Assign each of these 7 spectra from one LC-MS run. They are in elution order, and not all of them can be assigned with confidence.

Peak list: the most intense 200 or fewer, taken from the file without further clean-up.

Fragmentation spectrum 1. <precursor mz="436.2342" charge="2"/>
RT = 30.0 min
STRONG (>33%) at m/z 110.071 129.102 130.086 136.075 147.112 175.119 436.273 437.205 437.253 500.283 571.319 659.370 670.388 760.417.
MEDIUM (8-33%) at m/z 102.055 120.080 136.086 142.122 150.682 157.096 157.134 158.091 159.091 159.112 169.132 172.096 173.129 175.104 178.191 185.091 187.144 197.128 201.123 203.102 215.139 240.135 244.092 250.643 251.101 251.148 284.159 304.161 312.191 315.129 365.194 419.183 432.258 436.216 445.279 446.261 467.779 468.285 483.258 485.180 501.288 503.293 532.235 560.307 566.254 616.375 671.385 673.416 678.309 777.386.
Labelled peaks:
immonium E: 102.055
y1-H2O: 129.102
y1-NH3: 130.086
y1: 147.112
b2: 240.135
y3: 432.258
y4: 503.293
y6: 760.417
Possible sequences:
- [-17.0265]-QKEAERK: likely
- NSVLPGER: long shot
The fragments do not clearly separate these candidates.
Precursor neutral mass: 870.454 Da

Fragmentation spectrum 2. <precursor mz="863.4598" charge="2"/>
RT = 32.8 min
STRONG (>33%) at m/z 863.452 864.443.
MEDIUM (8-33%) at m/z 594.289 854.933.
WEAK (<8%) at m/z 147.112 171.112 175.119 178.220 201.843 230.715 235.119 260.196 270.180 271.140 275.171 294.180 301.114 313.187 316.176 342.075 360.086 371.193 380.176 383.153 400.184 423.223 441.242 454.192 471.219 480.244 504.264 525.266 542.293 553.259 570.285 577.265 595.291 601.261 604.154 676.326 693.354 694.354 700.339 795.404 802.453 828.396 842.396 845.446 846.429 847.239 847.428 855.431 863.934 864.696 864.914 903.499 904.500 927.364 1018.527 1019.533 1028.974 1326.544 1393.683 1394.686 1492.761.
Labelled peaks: -
Possible sequences: not identified
Precursor neutral mass: 1724.905 Da

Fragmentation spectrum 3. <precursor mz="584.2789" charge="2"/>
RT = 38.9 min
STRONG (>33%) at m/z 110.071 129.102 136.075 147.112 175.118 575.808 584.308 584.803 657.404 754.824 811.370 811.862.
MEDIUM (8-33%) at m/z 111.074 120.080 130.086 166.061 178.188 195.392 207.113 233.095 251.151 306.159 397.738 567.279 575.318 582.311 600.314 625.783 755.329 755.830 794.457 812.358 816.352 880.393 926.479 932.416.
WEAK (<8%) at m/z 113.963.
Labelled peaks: -
Possible sequences: no reliable match
Precursor neutral mass: 1166.543 Da

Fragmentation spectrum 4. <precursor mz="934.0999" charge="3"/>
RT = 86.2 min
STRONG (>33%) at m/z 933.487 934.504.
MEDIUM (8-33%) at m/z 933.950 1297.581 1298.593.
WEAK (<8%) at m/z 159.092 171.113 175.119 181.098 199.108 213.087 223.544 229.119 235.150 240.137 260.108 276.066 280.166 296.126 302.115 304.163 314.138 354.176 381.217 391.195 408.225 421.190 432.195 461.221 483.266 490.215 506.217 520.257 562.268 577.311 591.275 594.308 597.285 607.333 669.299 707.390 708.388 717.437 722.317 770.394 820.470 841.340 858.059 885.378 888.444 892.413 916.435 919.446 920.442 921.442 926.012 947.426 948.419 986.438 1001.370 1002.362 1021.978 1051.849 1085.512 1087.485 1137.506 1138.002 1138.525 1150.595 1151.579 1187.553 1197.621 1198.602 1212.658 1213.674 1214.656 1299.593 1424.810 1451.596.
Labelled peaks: -
Possible sequences: no reliable match
Precursor neutral mass: 2799.278 Da

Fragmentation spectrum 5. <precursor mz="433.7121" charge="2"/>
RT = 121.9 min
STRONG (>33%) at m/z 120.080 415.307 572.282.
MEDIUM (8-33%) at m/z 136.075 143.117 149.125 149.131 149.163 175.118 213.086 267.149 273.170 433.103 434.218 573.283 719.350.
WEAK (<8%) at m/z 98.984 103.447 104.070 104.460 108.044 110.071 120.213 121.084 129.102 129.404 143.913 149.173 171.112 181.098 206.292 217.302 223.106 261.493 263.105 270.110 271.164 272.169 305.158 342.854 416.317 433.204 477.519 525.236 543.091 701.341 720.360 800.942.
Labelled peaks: -
Possible sequences: none found
Precursor neutral mass: 865.410 Da

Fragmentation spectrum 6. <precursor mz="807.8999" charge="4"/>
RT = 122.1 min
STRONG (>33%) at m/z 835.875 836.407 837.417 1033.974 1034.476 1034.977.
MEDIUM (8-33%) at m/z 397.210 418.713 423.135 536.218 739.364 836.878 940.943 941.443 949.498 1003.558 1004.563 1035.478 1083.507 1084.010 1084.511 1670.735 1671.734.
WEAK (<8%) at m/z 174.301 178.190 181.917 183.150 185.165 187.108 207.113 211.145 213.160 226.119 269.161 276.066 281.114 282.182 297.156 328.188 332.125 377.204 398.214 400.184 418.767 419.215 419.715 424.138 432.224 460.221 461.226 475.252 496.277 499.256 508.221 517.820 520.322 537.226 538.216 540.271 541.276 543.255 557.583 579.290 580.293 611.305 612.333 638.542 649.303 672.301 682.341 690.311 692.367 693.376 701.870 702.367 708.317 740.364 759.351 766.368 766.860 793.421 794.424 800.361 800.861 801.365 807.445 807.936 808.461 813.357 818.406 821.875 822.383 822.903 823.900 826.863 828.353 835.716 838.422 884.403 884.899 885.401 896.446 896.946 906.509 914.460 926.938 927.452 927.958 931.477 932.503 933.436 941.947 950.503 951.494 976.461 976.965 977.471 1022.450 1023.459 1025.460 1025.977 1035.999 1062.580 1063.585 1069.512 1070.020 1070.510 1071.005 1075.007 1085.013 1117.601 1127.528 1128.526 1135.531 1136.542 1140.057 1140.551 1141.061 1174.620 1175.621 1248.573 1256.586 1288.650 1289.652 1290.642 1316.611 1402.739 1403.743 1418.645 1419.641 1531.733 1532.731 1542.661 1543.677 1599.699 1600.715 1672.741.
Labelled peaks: -
Possible sequences: unknown
Precursor neutral mass: 3227.570 Da
Several fragments fit a peptide of similar m/z: DC[+57.0215]FIIYQGHHGDVGAPIADVILPGAAYTEK, 4+, precursor 807.65. Ions: b2 276.066, y3 377.204, b3 423.135, b4 536.218, y5 611.305, b5 649.303, y6 682.341, y7 739.364, y9 949.498, y10 1062.580, b14 1599.699, b15 1670.735

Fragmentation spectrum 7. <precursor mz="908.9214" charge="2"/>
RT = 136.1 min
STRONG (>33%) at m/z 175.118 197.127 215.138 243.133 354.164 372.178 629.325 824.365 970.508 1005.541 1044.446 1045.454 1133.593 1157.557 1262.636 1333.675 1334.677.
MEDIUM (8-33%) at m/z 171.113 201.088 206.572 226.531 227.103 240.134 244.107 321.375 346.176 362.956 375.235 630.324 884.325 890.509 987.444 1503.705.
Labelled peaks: -
Possible sequences: unassigned
Precursor neutral mass: 1815.828 Da

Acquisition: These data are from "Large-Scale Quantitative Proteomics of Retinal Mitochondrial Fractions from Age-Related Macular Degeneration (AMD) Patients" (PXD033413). Sample from Homo sapiens. Conditions of this sample: material: retinal pigment epithelium, organelle-enriched fraction; clinical group: no AMD (Minnesota Grading System stage 1). Proteolytic enzyme: trypsin. Instrument = Orbitrap Fusion Lumos.